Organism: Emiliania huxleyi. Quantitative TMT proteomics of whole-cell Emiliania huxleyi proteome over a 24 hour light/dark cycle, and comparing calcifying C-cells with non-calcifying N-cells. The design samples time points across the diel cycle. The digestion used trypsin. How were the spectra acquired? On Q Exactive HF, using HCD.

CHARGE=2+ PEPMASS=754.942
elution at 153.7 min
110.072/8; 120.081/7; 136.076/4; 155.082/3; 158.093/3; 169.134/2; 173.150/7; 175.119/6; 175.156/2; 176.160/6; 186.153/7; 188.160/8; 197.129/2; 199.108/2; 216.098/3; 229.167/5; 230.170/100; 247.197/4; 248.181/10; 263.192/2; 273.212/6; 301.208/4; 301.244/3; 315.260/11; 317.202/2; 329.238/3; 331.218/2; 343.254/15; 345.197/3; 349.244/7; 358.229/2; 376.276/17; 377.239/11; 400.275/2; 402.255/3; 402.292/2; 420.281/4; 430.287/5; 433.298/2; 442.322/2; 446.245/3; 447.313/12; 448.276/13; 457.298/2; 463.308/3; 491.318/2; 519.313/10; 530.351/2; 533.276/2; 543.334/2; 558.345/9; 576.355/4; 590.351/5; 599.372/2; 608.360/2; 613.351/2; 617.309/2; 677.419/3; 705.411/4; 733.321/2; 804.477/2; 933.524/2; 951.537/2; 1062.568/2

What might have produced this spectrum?
[+229.1629]-LSQFVEEAK[+229.1629]
Confidence in the match: 99%
Alternative assignments: none in contention

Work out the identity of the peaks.
y1: 376.28
y2: 447.31
y3: 576.36
y6: 951.54
b1: 343.25
b2: 430.29
b3: 558.35
b4: 705.41
b5: 804.48
b6: 933.52
b7: 1062.57
a1: 315.26
a2: 402.29
a3: 530.35
a4: 677.42
F immonium: 120.08
tag ion: 230.17

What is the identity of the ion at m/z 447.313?
Ion y2 is the peak at m/z 447.313: the last 2 residues (AK), charge 1+.

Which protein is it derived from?
2-isopropylmalate synthase (EHUX00137_LOCUS31974, A0A7S3T5N4), residues 415 to 423.